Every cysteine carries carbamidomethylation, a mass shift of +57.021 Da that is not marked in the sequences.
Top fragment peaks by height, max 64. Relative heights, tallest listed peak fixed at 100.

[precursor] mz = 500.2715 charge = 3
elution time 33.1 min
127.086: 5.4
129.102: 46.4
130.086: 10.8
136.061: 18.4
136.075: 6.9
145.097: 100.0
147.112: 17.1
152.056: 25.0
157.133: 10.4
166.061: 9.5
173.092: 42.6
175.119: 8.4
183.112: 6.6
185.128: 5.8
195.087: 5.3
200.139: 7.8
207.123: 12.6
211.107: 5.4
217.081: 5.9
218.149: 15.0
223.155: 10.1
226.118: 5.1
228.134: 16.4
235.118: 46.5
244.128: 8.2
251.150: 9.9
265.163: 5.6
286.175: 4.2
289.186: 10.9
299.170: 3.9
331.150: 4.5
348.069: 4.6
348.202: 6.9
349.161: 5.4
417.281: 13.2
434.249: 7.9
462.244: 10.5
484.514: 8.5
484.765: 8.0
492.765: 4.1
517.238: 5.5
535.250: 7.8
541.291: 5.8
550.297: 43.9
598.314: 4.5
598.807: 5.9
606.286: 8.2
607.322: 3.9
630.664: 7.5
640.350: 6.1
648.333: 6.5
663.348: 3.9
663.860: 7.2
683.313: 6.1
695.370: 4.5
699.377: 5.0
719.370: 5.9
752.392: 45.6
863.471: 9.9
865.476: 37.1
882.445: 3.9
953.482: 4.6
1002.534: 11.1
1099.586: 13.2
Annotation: [(147.112, "y1"), (218.149, "y2"), (289.186, "y3"), (145.097, "y3++"), (417.281, "y4"), (695.370, "y6"), (752.392, "y7"), (865.476, "y8"), (1002.534, "y9"), (1099.586, "y10"), (550.297, "y10++"), (607.322, "y11++"), (663.860, "y12++"), (699.377, "y13++"), (173.092, "b2"), (286.175, "b3"), (129.102, "y1-H2O"), (130.086, "y1-NH3"), (200.139, "y2-H2O"), (492.765, "y9-H2O++"), (541.291, "y10-H2O++"), (598.314, "y11-H2O++"), (598.807, "y11-NH3++"), (157.133, "internal AL-CO"), (185.128, "internal AL"), (207.123, "internal PH-CO"), (223.155, "internal HI-CO"), (228.134, "internal LN"), (235.118, "internal PH"), (244.128, "internal DK"), (251.150, "internal HI"), (299.170, "internal ALN"), (348.202, "internal PHI"), (349.161, "internal NPH"), (462.244, "internal LNPH"), (683.313, "internal PHIGYD"), (136.075, "Y immonium")]
Ranking: {"TALNPHIGYDKAAK": "99%"}
Mods: none
Formula: C67H107N19O20
Precursor error: -0.9 ppm
Explained intensity: 75%
Backbone bonds with an ion: 12 of 13
Protein match: Fumarate hydratase, mitochondrial (FH, P07954)
Taxon: Homo sapiens
Stretches of unproven order: Y9-D10

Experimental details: Sample from Homo sapiens. Conditions of this sample: clinical group: histologically normal; time: fetal; material: liver; extract: basic reversed-phase peptide fractionation; method: basic reversed-phase fractionation, LTQ Orbitrap Elite; fraction: 22. Precursor fragmentation: HCD.